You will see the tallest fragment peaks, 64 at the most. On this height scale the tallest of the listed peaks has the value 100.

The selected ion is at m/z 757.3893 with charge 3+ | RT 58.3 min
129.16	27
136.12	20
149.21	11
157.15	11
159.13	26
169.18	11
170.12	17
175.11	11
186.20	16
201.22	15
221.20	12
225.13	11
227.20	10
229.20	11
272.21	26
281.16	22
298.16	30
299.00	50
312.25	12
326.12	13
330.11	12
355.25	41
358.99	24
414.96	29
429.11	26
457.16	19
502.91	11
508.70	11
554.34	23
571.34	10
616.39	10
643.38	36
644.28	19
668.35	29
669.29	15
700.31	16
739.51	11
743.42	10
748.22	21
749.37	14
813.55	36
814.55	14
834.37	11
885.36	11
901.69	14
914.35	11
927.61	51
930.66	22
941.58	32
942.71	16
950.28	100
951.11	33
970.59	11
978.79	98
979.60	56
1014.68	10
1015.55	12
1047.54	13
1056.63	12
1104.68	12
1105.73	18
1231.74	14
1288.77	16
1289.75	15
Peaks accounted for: 175.11 y1 +R | 272.21 y2 +P | 229.20 y3(2+) +K(+57.02) | 643.38 y4 +W | 813.55 y6 +GI | 941.58 y7 +Q | 1104.68 y8 +Y | 1288.77 y10 +PS | 978.79 y16(2+) | 157.15 y1-H2O | 298.16 b2-NH3 | 136.12 immonium Y | 159.13 immonium W | 644.28 y4+i | 942.71 y7+i | 1289.75 y10+i
Rank 1: WKPPMIDNPSYQGIWK(+57.02)PR
Confidence in the match: fairly high, 90%
Chemical formula: C106H156N28O26S
Calculated mass: 2269.1466 Da
Precursor mass error: -0.2 ppm
Matched intensity: 30%
Backbone bonds with an ion: 9 of 17
Species: Homo sapiens
Neutral mass: 2269.146 Da
Order not fixed by the main ion series: W1-K2, P3-N8, P9-S10, G13-I14

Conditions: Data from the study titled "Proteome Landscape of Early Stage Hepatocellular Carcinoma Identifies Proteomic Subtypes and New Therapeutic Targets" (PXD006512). Biological source: Homo sapiens. Enzymatic digestion was performed using trypsin. Which instrument and fragmentation? Orbitrap Fusion and HCD. Low-resolution MS/MS; allow 0.5 m/z on fragment masses.